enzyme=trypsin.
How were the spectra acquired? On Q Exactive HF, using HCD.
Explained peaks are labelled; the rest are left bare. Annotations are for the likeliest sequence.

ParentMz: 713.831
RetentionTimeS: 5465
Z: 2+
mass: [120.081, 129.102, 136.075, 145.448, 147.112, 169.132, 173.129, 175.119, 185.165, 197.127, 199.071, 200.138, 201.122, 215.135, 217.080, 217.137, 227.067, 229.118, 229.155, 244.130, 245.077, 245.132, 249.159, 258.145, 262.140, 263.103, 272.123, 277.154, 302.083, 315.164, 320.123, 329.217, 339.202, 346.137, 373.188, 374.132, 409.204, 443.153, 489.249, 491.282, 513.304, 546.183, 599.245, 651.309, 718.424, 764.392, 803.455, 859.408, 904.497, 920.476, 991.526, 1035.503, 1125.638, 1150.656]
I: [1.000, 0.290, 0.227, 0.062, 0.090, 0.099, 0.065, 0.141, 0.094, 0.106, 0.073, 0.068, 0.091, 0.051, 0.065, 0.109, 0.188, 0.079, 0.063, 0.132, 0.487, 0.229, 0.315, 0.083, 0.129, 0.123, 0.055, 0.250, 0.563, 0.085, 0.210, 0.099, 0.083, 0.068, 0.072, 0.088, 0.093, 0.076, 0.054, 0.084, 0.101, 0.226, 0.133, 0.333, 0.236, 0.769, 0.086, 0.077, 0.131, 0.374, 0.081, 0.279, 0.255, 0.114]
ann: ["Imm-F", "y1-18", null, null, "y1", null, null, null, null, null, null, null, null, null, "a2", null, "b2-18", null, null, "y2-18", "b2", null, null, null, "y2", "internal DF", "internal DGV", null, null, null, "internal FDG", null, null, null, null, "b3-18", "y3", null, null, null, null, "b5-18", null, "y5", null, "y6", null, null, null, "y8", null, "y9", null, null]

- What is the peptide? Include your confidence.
  EDFDGVLNQFDK (prob. 0.99)

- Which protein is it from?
  Probable endonuclease 4 (nfo, A0A3Q8CM03, Liquorilactobacillus hordei), residues 191 to 202.

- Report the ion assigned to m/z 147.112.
  That's y1 at m/z 147.112, in other words the last residue (K), charge 1+.